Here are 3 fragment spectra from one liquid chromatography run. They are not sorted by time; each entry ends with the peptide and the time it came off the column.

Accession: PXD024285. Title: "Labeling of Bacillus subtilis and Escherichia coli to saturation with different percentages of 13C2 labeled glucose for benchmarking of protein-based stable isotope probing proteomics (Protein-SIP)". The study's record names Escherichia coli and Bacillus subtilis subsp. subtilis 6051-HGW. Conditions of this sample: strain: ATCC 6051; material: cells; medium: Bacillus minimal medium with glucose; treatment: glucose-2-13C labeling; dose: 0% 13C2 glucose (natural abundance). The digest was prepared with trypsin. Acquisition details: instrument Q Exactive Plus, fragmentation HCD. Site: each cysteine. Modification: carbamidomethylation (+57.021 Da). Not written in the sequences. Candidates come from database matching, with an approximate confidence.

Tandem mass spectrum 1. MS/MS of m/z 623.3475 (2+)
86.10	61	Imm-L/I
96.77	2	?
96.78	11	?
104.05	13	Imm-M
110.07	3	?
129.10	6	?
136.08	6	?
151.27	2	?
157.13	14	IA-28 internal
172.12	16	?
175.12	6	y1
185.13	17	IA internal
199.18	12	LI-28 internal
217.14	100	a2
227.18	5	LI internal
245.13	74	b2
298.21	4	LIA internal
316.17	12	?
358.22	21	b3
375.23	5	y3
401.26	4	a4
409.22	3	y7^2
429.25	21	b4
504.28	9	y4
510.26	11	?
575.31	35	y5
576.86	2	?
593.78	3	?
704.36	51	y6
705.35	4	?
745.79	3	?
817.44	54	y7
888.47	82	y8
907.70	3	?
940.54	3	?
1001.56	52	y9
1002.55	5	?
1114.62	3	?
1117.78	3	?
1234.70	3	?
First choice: MLIAIEAETVR (99%)
Eluted at 79.4 min

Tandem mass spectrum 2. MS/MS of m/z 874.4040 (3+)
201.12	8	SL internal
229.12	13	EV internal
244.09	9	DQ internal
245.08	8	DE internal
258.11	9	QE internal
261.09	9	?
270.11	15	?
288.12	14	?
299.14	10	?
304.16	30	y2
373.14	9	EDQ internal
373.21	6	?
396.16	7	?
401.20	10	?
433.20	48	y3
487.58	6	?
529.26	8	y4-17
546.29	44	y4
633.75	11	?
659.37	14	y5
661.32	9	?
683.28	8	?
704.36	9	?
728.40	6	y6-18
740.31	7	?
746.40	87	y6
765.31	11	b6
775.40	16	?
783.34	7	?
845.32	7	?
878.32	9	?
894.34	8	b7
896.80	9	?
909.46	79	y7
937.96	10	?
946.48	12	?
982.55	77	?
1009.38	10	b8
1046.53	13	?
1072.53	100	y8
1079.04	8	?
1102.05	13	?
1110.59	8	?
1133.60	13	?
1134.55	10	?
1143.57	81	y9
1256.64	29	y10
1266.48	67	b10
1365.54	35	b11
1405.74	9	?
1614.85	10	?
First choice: LFDEMEEDQEVLAYYSLLEER (98%)
Eluted at 117.8 min

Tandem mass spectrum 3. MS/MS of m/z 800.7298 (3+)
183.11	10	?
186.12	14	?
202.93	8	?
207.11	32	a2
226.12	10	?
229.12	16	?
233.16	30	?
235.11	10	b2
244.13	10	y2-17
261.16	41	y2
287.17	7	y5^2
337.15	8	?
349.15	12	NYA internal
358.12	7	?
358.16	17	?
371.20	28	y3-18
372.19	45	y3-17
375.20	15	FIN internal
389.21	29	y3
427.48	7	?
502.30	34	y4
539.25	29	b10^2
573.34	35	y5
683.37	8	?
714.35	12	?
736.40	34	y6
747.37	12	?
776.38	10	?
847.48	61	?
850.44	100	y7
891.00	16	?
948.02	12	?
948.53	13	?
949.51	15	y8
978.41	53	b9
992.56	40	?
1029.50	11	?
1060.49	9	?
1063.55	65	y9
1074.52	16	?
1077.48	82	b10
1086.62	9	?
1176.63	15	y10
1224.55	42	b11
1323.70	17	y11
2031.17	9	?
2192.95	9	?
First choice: AYENKEGDAVFINVNYAIQNK (99%)
Eluted at 78.4 min